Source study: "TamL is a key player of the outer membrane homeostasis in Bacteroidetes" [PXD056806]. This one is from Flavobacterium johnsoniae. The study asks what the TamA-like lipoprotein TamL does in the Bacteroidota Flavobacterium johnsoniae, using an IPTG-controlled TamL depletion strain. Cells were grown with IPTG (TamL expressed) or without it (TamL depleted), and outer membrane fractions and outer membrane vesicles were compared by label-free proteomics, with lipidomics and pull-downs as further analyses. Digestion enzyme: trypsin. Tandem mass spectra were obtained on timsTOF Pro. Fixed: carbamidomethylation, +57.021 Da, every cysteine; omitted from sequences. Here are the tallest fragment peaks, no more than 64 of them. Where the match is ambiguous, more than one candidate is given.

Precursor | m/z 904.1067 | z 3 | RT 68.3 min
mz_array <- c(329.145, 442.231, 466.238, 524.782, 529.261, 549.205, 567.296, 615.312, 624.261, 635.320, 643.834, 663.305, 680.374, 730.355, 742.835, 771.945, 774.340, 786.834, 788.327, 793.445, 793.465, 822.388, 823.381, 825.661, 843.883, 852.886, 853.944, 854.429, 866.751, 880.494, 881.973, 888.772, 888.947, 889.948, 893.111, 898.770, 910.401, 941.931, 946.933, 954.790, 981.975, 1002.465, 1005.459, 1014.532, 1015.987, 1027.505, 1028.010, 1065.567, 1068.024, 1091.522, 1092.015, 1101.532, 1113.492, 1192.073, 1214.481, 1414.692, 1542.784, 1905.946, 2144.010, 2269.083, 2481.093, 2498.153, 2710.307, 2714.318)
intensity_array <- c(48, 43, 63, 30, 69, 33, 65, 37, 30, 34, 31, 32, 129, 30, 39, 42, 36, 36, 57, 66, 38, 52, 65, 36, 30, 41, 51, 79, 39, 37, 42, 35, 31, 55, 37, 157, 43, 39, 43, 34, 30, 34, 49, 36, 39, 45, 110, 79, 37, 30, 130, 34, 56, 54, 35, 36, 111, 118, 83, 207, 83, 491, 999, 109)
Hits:
1. LVDNSEFEAYKEGYGQSLITGYAR [99%]
Modified residues: none | Formula: C121H180N30O41 | Mass error: +2.2 ppm | Bond coverage: 15 of 23 | Source protein: Acetyl-CoA carboxylase, carboxyltransferase component (SAMN05444388_105291, A0A1M7BET7) | Taxon: Flavobacterium johnsoniae
Peak identities:
m/z 329.145: int(VDN)
m/z 442.231: b4
m/z 466.238: y4
m/z 524.782: y10-NH3++
m/z 529.261: b5
m/z 567.296: y5
m/z 680.374: y6
m/z 793.465: y7
m/z 823.381: b14++
m/z 880.494: y8
m/z 888.947: y16++
m/z 1005.459: b9
m/z 1015.987: b18++
m/z 1065.567: y10
m/z 1091.522: y19++
m/z 1192.073: y21++
m/z 1414.692: y13
m/z 1542.784: y14
m/z 1905.946: y17
m/z 2144.010: b19
m/z 2269.083: y20
m/z 2481.093: y22-NH3
m/z 2498.153: y22
m/z 2710.307: parent